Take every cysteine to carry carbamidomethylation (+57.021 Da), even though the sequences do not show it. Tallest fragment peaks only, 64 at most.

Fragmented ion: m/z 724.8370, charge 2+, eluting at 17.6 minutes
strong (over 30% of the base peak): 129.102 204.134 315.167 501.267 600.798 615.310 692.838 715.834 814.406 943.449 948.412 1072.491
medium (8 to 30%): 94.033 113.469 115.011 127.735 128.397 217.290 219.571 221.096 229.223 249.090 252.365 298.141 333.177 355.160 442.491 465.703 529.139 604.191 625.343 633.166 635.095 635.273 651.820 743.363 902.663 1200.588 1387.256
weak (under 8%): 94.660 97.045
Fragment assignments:
- y2 +GK, 204.134
- y3 +E, 333.177
- y5 +PA, 501.267
- y6 +N, 615.310
- y7 +Q, 743.363
- y8 +A, 814.406
- y9 +E, 943.449
- y10 +E, 1072.491
- y11 +K, 1200.588
- y11^2, 600.798
- b2 +M(ox)T, 249.090
- b5 +KEE, 635.273
- b8 +AQN, 948.412
- y1-18, 129.102
- y3-18, 315.167
- b8-18^2, 465.703
- a2, 221.096
- precursor-64^2, 692.838
- precursor-18^2, 715.834
- internal PAE, 298.141
- internal PAEG, 355.160
Proposed sequence: M(ox)TKEEAQNPAEGK
Reliability: 0.99
Mods: oxidation on M1
Chemical formula: C58H97N17O24S
Intensity explained: 74%
Bond coverage: 9 of 12
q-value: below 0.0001
From protein: Protein RecA (recA, A0A1P8JJU7)
Residues: 1-13
Order not shown by the fragments: M1-T2, P9-A10, G12-K13

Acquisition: Sample source (organism): Prevotella intermedia ATCC 25611 = DSM 20706. Sample conditions: strain: ATCC 25611; medium: brain-heart infusion and tryptic soy broth with hemin, vitamin K and cysteine; time: 24 h growth. The proteins were cleaved with trypsin. Instrument | Orbitrap Fusion Lumos.